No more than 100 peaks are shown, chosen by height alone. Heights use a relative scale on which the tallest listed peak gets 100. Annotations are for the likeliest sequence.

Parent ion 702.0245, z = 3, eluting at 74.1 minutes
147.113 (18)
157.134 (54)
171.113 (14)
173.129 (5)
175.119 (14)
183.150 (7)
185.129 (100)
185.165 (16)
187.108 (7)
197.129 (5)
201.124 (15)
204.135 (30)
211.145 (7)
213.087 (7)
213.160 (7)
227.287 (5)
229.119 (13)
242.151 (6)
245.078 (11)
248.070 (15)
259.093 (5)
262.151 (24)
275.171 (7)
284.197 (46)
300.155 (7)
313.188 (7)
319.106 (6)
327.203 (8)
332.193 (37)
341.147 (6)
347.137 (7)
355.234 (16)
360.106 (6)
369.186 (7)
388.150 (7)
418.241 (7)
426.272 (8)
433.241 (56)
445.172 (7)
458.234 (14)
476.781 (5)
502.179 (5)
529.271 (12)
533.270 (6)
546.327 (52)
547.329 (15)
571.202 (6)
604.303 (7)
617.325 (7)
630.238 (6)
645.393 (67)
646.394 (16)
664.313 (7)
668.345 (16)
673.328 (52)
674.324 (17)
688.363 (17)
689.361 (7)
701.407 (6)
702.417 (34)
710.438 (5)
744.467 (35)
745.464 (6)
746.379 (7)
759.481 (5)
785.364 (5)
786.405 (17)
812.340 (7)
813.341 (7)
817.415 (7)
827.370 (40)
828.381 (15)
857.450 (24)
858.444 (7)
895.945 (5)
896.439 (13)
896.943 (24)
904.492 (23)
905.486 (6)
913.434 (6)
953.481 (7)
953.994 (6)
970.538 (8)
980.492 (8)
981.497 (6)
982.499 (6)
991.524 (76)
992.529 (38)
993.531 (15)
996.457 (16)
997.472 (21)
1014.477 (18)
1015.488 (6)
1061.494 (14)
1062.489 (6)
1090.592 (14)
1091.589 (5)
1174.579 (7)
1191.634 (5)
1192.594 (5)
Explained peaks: y1 +K = 147.11 | y2 +G = 204.14 | y3 +A = 275.17 | y4 +G = 332.19 | y5 +T = 433.24 | y6 +L = 546.33 | y7 +V = 645.39 | y8 +V = 744.47 | y9 +C(+57.02) = 904.49 | y10 +S = 991.52 | y11 +V = 1090.59 | y12 +T = 1191.63 | b2 +AL = 185.13 | b3 +V = 284.20 | b4 +A = 355.23 | b5 +A = 426.27 | b8 +DED = 785.36 | b9 +Q = 913.43 | b10 +T = 1014.48 | y2-NH3 = 187.11 | b10-H2O = 996.46 | a2 = 157.13 | int VA = 171.11 | int TV-CO = 173.13 | int LV-CO = 185.17 | int TV = 201.12 | int LV = 213.16 | int VAA = 242.15 | int DE = 245.08 | int SC(+57.02) = 248.07 | int VSC(+57.02) = 347.14 | int DED = 360.11 | y6 13C = 547.33 | y7 13C = 646.39 | y8 13C = 745.46 | y10 13C = 992.53 | y10 13C2 = 993.53 | b10 13C = 1015.49 | y11 13C = 1091.59
Best candidate: ALVAADEDQTVSC(+57.02)VVLTGAGK
Match probability: 99%
PTMs: carbamidomethylation on C13; Monoisotopic mass: 2103.0518 Da; Precursor error: -0.1 ppm; Bonds covered: 17 of 20; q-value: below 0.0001; From protein: Enoyl-CoA hydratase (Pden_3213, A1B700)
Looks chimeric with: LDLGEEGWQLDK, 2+, precursor 701.85. Ions: b2 = 229.12 | y5 = 689.36 | y6 = 746.38 | y9 = 1061.49 | y10 = 1174.58

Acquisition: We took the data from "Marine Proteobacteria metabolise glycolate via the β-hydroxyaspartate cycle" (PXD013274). organism=Paracoccus denitrificans PD1222. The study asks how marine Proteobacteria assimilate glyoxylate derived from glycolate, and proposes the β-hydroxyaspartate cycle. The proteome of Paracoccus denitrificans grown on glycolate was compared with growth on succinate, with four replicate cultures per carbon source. The sample: strain: PD1222; material: cells; time: mid-exponential phase; extract: SDS lysate, tryptic peptides (SP3). The protease here was trypsin. Instrument for these spectra: Q Exactive.